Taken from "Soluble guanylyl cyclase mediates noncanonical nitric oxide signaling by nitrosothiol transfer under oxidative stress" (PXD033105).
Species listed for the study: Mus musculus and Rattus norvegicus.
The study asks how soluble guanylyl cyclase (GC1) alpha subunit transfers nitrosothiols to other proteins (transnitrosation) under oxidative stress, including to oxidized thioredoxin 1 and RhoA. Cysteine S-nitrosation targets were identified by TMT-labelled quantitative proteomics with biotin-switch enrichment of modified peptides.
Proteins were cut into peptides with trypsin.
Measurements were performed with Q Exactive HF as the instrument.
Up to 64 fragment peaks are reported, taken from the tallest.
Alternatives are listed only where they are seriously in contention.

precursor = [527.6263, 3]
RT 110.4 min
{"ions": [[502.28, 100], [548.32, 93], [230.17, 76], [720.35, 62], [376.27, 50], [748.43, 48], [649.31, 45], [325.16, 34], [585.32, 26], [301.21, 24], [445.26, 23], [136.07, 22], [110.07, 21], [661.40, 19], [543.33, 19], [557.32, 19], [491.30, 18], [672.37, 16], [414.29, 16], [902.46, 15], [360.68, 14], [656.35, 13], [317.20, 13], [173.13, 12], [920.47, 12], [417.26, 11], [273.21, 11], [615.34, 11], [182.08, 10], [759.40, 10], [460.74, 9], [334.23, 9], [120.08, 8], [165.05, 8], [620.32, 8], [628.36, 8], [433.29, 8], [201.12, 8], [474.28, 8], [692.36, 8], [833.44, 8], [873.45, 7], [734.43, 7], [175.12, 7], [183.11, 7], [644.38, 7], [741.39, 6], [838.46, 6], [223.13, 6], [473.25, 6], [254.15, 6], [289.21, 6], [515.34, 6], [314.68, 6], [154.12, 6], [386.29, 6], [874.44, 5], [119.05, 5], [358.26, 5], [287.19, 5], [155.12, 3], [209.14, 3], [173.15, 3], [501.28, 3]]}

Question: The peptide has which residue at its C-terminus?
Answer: Residue: lysine (K).

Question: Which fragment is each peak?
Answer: y(1)+ +K[TMT6plex] (376.27), y(2)+ +D (491.30), y(3)+ +G (548.32), y(4)+ +L (661.40), y(5)+ +S (748.43), b(1)+ +[TMT6plex]-S (317.20), b(2)+ +Q (445.26), b(3)+ +G (502.28), b(4)+ +M[Oxidation] (649.31), b(5)+ +A (720.35), b(6)+ +L (833.44), b(7)+ +S (920.47), y(1)-H2O+ (358.26), y(4)-NH3+ (644.38), b(4)-CH4SO+ (585.32), b(5)-CH4SO+ (656.35), b(7)-H2O+ (902.46), a(1)+ (289.21), a(2)+ (417.26), a(3)+ (474.28), a(5)+ (692.36), internal LS-CO (173.13), internal LS-H2O (183.11), internal LS (201.12), intact tag (230.17)

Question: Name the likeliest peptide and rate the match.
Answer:
1) [TMT6plex]-SQGM[Oxidation]ALSLGDK[TMT6plex]: 99%

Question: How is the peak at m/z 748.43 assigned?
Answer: The peak at m/z 748.43 is y(5)+: the last 5 residues (SLGDK), charge 1+.

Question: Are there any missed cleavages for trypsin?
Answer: No, none.

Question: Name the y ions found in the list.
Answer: y1, y2, y3, y4 and y5.